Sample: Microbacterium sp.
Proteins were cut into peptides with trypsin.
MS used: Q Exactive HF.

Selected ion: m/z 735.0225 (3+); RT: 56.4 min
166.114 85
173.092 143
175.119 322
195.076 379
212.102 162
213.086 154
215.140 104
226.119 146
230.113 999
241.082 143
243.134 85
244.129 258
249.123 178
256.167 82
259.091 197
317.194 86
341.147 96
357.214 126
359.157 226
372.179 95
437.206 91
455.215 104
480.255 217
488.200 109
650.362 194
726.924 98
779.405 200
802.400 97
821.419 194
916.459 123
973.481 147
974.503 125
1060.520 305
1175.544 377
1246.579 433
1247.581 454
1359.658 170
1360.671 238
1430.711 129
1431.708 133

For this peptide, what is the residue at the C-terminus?
R, arginine.

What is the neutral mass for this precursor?
Taking the proton mass 1.00728 off the m/z and then multiplying by 3 gives 2202.046 Da.

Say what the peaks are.
175.12 y1 +R; 317.19 y3 +AA; 480.26 y4 +Y; 650.36 y6 +AV; 779.41 y7 +E; 916.46 y8 +H; 973.48 y9 +G; 1060.52 y10 +S; 1175.54 y11 +D; 1246.58 y12 +A; 1359.66 y13 +L; 1430.71 y14 +A; 230.11 b2 +TQ; 359.16 b3 +E; 488.20 b4 +E; 212.10 b2-H2O; 213.09 b2-NH3; 341.15 b3-H2O; 173.09 TA internal; 215.14 LT internal; 226.12 TAA-H2O internal; 241.08 EE-H2O internal; 243.13 EL internal; 244.13 TAA internal; 256.17 AAL internal; 259.09 EE internal; 357.21 LTAA internal; 372.18 EEL internal; 1247.58 y12 iso1; 1360.67 y13 iso1; 1431.71 y14 iso1

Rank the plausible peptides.
TQEELTAALADSGHEAVYAAR
Confidence: good, 90%

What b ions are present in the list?
b2, b3 and b4.